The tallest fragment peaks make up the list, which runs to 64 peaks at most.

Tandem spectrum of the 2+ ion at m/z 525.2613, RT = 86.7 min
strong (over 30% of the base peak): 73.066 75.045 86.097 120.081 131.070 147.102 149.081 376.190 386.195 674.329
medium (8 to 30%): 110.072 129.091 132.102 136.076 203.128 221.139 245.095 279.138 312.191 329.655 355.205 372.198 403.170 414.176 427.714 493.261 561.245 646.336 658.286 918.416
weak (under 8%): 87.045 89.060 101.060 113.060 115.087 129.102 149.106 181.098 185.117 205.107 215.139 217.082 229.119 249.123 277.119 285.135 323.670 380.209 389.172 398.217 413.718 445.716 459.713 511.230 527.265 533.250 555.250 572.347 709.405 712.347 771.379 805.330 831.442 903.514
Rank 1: FEHFLPM(+15.99)L (confidence 0.99)
PTMs: oxidation on M7
Chemical formula: C51H72N10O12S
Monoisotopic mass: 1048.5052 Da
Precursor error: +2.7 ppm
Explained intensity: 45%
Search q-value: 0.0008
Protein: Myosin light polypeptide 6 (MYL6, P60660)
Order not fixed by the main ion series: F1-E2
Fragment ions: 86.097: immonium L/I, 110.072: immonium H, 120.081: immonium F, 132.102: y(1), 215.139: y(2)-CH4SO, 249.123: a(2), 277.119: b(2), 279.138: y(2), 312.191: y(3)-CH4SO, 376.190: y(3), 386.195: b(6)^2, 398.217: int HFL, 414.176: b(3), 459.713: b(7)^2, 493.261: prec-CH4SO^2, 527.265: int EHFL, 533.250: a(4), 561.245: b(4), 572.347: y(5)-CH4SO, 646.336: a(5), 674.329: b(5), 709.405: y(6)-CH4SO, 771.379: b(6), 918.416: b(7)

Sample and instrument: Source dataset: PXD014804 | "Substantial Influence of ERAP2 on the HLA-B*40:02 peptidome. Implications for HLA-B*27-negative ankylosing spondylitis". Sampled organism(s): Homo sapiens. Sample details: strain: HMy2.C1R transfected with HLA-B*40:02; material: B lymphoblastoid cells; extract: HLA class I-bound peptides (W6/32 immunoaffinity, acid elution). The peptides were analyzed without enzymatic digestion. Fragment spectra were generated by HCD and measured on Q Exactive.